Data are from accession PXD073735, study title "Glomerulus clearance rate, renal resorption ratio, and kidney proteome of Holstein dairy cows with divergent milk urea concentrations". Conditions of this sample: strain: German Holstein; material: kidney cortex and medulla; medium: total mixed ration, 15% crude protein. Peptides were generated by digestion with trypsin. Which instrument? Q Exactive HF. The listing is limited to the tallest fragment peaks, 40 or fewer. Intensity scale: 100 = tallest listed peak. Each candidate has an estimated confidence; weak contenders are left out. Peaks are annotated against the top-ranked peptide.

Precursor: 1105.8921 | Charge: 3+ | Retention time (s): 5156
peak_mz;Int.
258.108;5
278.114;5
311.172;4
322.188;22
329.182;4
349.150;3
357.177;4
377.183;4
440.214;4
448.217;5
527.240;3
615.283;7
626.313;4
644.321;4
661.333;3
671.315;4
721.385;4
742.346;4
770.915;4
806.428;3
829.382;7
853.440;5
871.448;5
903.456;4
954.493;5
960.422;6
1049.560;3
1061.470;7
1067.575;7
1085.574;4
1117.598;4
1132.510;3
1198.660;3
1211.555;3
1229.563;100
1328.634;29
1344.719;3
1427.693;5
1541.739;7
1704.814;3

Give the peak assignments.
* 258.11 = b3
* 278.11 = int YN
* 322.19 = y2
* 329.18 = a4
* 349.15 = int AYN
* 357.18 = b4
* 377.18 = int YNV
* 440.21 = b5-H2O
* 448.22 = int VAYN
* 527.24 = b6-H2O
* 615.28 = y11++
* 626.31 = b7-H2O
* 644.32 = b7
* 671.32 = y5
* 742.35 = y6
* 829.38 = y7
* 853.44 = b9-H2O
* 871.45 = b9
* 954.49 = b10-H2O
* 960.42 = y8
* 1061.47 = y9
* 1067.58 = b11-H2O
* 1085.57 = b11
* 1132.51 = y10
* 1198.66 = b12
* 1211.56 = y11-H2O
* 1229.56 = y11
* 1328.63 = y12
* 1427.69 = y13
* 1541.74 = y14
* 1704.81 = y15

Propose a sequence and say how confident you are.
EGAVTSVNLTILEGGVAYNVVPATMSASFDFR (0.99)

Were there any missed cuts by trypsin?
None.

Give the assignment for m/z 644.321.
Ion: b7. m/z: 644.321. Corresponds to the first 7 residues (EGAVTSV), charge 1+.

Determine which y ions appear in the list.
y2, y5, y6, y7, y8, y9, y10, y11, y12, y13, y14 and y15.